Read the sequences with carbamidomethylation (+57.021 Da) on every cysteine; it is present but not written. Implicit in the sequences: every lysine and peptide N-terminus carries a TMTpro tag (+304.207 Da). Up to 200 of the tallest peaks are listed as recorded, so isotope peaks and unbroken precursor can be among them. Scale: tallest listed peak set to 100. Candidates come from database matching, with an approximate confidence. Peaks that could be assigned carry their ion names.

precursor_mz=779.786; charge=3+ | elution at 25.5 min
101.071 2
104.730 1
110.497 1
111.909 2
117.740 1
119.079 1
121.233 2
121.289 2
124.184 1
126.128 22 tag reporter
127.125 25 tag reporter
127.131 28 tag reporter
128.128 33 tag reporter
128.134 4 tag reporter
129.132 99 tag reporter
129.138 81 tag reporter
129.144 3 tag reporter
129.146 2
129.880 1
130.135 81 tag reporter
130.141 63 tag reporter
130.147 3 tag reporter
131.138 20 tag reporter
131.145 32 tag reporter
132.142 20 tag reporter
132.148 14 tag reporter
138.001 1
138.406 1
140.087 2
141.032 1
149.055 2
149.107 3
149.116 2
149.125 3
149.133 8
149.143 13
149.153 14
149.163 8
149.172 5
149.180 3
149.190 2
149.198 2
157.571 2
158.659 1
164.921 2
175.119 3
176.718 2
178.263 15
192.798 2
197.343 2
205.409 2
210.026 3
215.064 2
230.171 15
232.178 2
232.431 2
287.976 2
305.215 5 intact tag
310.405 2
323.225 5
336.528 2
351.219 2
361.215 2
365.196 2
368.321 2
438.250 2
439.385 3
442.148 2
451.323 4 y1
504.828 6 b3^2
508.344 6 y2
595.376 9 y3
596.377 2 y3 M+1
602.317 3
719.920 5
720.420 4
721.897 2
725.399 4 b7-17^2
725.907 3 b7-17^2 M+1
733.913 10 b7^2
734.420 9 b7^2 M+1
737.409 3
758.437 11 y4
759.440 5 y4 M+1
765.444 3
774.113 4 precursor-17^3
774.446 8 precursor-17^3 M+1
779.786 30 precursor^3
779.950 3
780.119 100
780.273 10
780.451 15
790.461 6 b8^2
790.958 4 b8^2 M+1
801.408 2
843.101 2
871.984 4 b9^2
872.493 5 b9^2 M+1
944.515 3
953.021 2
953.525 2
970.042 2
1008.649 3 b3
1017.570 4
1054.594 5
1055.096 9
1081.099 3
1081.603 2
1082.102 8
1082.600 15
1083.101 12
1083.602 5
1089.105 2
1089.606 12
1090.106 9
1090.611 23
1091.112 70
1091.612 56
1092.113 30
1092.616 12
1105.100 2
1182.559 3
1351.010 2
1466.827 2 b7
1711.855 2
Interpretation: KRDNTNEIYSGK [99%]
PTMs: only the fixed ones; Chemical formula: C83[13C]21H172N22[15N]6O31; Calculated mass: 2336.3270 Da; Bonds covered: 6 of 11; Protein: Integrin beta-1 (Itgb1, P09055); Organism: Mus musculus; Order not shown by the fragments: K1-D3, N4-E7

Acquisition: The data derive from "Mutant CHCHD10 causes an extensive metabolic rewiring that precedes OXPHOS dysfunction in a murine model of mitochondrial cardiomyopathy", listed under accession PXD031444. The analysed material came from Mus musculus. The sample: material: heart. For digestion, trypsin was used. MS2 spectra: HCD, acquired on Orbitrap Fusion Lumos.